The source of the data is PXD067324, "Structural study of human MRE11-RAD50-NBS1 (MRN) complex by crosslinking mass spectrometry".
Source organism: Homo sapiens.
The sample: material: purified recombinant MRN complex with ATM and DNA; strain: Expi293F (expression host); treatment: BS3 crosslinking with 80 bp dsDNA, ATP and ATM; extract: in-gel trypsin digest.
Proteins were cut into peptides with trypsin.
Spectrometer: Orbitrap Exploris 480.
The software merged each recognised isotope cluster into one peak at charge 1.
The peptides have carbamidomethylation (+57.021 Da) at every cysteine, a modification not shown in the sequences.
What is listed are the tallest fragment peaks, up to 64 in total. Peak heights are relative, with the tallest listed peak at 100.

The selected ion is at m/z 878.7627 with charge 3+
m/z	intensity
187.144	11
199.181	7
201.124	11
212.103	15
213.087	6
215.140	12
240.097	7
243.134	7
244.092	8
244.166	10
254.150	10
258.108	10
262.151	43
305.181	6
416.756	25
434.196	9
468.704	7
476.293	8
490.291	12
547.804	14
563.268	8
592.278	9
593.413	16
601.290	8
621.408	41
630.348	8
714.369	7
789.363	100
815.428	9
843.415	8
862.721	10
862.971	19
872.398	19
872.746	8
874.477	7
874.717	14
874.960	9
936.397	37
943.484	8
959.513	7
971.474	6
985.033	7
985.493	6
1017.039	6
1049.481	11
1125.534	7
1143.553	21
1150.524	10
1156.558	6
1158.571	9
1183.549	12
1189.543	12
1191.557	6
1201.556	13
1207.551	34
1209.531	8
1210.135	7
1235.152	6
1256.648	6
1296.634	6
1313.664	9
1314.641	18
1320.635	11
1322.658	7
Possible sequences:
1) LKN(deam)DIEEQETLLGTIM(ox)PEEESAK - 90%
PTMs: deamidation on N3 and oxidation on M16
Elemental formula: C111H184N26O45S
Organism: Homo sapiens
Order not shown by the fragments: L1-E6, E9-T10, P17-E18, S21-K23
Explained peaks:
* 789.36 = y7
* 936.40 = y8
* 1207.55 = y11
* 1143.55 = y11-CH4SO
* 872.40 = y8-CH4SO
* 1314.64 = b11
* 1201.56 = b10
* 1183.55 = b10-H2O
* 215.14 = int(TL)
* 1189.54 = y11-H2O
* 187.14 = int(TL-CO)
* 201.12 = y2-NH3
* 1320.64 = y12
* 1049.48 = y9
* 1150.52 = y10
* 258.11 = int(EQ)
* 592.28 = b10-H2O++
* 563.27 = y5
* 872.75 = parent-H2O+++
* 601.29 = b10++
* 843.42 = b7
* 714.37 = b6
* 468.70 = y8++
* 240.10 = int(EQ-H2O)
* 243.13 = int(IE)
* 971.47 = b8
* 305.18 = y3
* 1296.63 = b11-H2O
* 1156.56 = b20-H2O++